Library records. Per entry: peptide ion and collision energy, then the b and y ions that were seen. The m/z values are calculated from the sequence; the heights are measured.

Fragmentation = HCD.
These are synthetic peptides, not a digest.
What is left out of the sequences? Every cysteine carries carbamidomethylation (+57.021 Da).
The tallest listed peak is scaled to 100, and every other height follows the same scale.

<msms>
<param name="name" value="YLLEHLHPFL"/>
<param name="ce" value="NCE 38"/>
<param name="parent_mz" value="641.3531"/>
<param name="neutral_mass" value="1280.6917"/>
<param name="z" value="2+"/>
<mz>132.102 277.155 279.170 376.223 390.239 453.745 503.279 513.282 656.340 763.425 769.424 892.468 906.483 1005.552</mz>
<intensity>13 100 80 90 12 11 8 33 44 12 54 19 30 21</intensity>
<assignment>"y1" "b2" "y2" "y3" "b3" "b7(2+)" "y8(2+)" "y4" "b5" "y6" "b6" "y7" "b7" "y8"</assignment>
</msms>

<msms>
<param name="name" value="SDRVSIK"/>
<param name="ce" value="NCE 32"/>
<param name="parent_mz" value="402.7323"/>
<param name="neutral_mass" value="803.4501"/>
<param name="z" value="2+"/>
<mz>147.113 203.066 260.197 273.138 301.703 347.229 359.167 359.216 446.297 458.236 545.268 602.398 658.352 717.425</mz>
<intensity>55 3 7 7 11 4 16 2 2 10 100 2 40 2</intensity>
<assignment>"y1" "b2" "y2" "b5(2+)" "y5(2+)" "y3" "b3" "y6(2+)" "y4" "b4" "b5" "y5" "b6" "y6"</assignment>
</msms>

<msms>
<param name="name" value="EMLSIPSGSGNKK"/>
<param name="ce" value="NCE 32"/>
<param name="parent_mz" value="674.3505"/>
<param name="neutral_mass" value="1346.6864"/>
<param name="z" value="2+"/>
<mz>147.113 261.090 374.174 387.709 389.251 444.251 446.272 461.206 533.304 544.309 590.326 677.358 774.410 887.495 974.527 1087.611</mz>
<intensity>2 21 6 9 1 1 2 7 2 2 5 4 100 8 17 6</intensity>
<assignment>"y1" "b2" "b3" "y8(2+)" "y3" "y9(2+)" "y4" "b4" "y5" "y11(2+)" "y6" "y7" "y8" "y9" "y10" "y11"</assignment>
</msms>

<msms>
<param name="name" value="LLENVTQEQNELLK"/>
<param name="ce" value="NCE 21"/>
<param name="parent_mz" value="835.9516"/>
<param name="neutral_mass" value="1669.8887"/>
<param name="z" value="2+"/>
<mz>147.113 227.175 260.197 356.218 373.281 470.261 502.324 551.791 569.329 601.325 616.366 658.346 670.377 722.868 744.425 779.410 798.436 873.468 927.478 1001.526 1055.537 1102.574 1169.580 1201.642 1298.622 1315.685 1411.706 1444.728 1524.790</mz>
<intensity>24 32 21 19 16 20 9 4 62 1 16 7 13 44 21 8 14 38 8 28 5 100 3 13 7 20 5 11 6</intensity>
<assignment>"y1" "b2" "y2" "b3" "y3" "b4" "y4" "y9(2+)" "b5" "y10(2+)" "y5" "y11(2+)" "b6" "y12(2+)" "y6" "y13(2+)" "b7" "y7" "b8" "y8" "b9" "y9" "b10" "y10" "b11" "y11" "b12" "y12" "b13"</assignment>
</msms>

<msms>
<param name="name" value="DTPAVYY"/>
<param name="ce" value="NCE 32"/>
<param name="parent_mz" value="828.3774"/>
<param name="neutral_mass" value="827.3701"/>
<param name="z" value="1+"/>
<mz>217.082 314.135 345.145 385.172 484.240 612.303</mz>
<intensity>10 20 14 100 24 17</intensity>
<assignment>"b2" "b3" "y2" "b4" "b5" "y5"</assignment>
</msms>

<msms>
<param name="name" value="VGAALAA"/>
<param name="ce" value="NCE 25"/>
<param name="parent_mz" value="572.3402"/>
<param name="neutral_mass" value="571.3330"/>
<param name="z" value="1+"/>
<mz>157.097 228.134 274.176 299.171 345.213 416.250 473.272 483.293</mz>
<intensity>1 8 16 100 10 5 4 1</intensity>
<assignment>"b2" "b3" "y3" "b4" "y4" "y5" "y6" "b6"</assignment>
</msms>

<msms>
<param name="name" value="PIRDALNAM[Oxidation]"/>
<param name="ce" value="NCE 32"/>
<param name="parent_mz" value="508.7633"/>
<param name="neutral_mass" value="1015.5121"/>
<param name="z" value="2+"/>
<mz>166.053 211.144 237.090 277.158 333.700 351.133 367.245 390.722 426.240 482.272 553.309 666.393 780.436 806.383 851.473 919.467</mz>
<intensity>100 2 51 3 3 6 6 25 8 9 16 45 91 7 46 3</intensity>
<assignment>"y1" "b2" "y2" "b5(2+)" "b6(2+)" "y3" "b3" "b7(2+)" "b8(2+)" "b4" "b5" "b6" "b7" "y7" "b8" "y8"</assignment>
</msms>

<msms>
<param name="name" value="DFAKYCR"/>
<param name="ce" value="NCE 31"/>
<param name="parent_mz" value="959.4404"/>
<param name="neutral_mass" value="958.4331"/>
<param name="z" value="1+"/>
<mz>175.119 263.103 334.140 462.235 498.213 625.298 697.345 785.329 844.413</mz>
<intensity>11 3 5 4 3 10 3 8 100</intensity>
<assignment>"y1" "b2" "b3" "b4" "y3" "b5" "y5" "b6" "y6"</assignment>
</msms>

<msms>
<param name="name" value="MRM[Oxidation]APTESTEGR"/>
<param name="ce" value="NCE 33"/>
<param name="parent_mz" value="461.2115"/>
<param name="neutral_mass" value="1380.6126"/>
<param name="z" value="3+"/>
<mz>175.119 181.095 218.096 231.619 232.140 253.614 275.135 288.149 302.141 352.665 361.183 417.186 435.184 438.707 462.231 506.221 549.263 625.793 678.305 704.322 779.353 833.364 876.406</mz>
<intensity>8 5 9 4 39 12 1 15 18 8 34 3 15 3 42 75 100 1 41 16 17 8 2</intensity>
<assignment>"y1" "y3(2+)" "b3(2+)" "y4(2+)" "y2" "b4(2+)" "y5(2+)" "b2" "b5(2+)" "b6(2+)" "y3" "b7(2+)" "b3" "y8(2+)" "y4" "b4" "y5" "y11(2+)" "y6" "b6" "y7" "b7" "y8"</assignment>
</msms>

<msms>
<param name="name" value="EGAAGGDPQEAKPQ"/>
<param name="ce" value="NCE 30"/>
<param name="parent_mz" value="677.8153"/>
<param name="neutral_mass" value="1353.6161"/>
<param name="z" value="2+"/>
<mz>147.076 187.071 244.129 258.108 329.146 372.224 386.167 399.211 443.188 443.261 456.725 513.746 549.265 558.215 572.304 584.783 613.294 655.268 700.362 797.415 912.442 969.464 983.406 1026.485 1097.522 1111.501 1168.559</mz>
<intensity>7 18 98 48 16 31 4 55 3 22 3 4 12 21 16 4 2 18 5 100 11 17 8 43 12 4 1</intensity>
<assignment>"y1" "b2" "y2" "b3" "b4" "y3" "b5" "y7(2+)" "b6" "y4" "y8(2+)" "y10(2+)" "y11(2+)" "b7" "y5" "y12(2+)" "y13(2+)" "b8" "y6" "y7" "y8" "y9" "b11" "y10" "y11" "b12" "y12"</assignment>
</msms>

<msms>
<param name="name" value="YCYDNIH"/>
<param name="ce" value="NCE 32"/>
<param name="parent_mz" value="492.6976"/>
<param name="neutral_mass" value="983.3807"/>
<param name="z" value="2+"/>
<mz>156.077 269.161 324.101 383.204 411.166 498.231 661.294 821.325</mz>
<intensity>100 17 28 14 9 28 57 27</intensity>
<assignment>"y1" "y2" "b2" "y3" "y6(2+)" "y4" "y5" "y6"</assignment>
</msms>

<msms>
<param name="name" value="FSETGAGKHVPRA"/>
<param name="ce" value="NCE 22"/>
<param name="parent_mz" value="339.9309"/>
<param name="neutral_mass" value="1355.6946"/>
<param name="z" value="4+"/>
<mz>221.642 235.108 279.168 290.172 298.175 331.858 343.209 382.730 403.883 418.248 442.277 446.759 458.220 497.283 522.219 561.804 579.336</mz>
<intensity>4 9 2 14 7 6 50 21 32 12 14 38 5 100 2 7 13</intensity>
<assignment>"y4(2+)" "b2" "y8(3+)" "y5(2+)" "y9(3+)" "y10(3+)" "y3" "y7(2+)" "y12(3+)" "y8(2+)" "y4" "y9(2+)" "b9(2+)" "y10(2+)" "b5" "y11(2+)" "y5"</assignment>
</msms>

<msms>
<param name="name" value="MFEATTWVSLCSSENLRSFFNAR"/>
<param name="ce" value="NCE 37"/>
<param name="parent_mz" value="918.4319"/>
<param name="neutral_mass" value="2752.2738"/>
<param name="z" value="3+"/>
<mz>175.119 279.116 408.159 562.802 714.355 741.368 794.370 850.912 894.428 943.963 1037.002 1087.526 1138.050 1173.568 1238.090</mz>
<intensity>45 49 33 19 14 19 29 14 100 100 69 41 44 49 21</intensity>
<assignment>"y1" "b2" "b3" "y9(2+)" "y12(2+)" "y6" "y13(2+)" "y14(2+)" "y15(2+)" "y16(2+)" "y17(2+)" "y18(2+)" "y19(2+)" "y20(2+)" "y21(2+)"</assignment>
</msms>